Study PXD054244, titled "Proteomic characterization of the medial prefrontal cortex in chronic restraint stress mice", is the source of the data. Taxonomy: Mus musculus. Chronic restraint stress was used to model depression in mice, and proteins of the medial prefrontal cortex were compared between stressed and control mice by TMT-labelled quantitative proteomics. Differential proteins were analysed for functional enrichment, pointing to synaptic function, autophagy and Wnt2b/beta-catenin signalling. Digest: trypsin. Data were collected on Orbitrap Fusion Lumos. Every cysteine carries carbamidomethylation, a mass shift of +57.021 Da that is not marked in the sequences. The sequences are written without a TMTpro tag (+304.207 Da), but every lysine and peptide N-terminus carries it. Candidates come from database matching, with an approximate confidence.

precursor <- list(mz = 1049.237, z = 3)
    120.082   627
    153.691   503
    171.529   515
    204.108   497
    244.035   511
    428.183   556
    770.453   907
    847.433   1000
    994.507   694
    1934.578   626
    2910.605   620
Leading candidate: AQDLDFEQLLEPPAPSQDPVSLK (prob. 0.60) or anything else (prob. 0.40)
Precursor neutral mass: 3144.689 Da
Peak identities:
ion	m/z
y12^2+	770.45
b5	847.43
b6	994.51
imm. F	120.08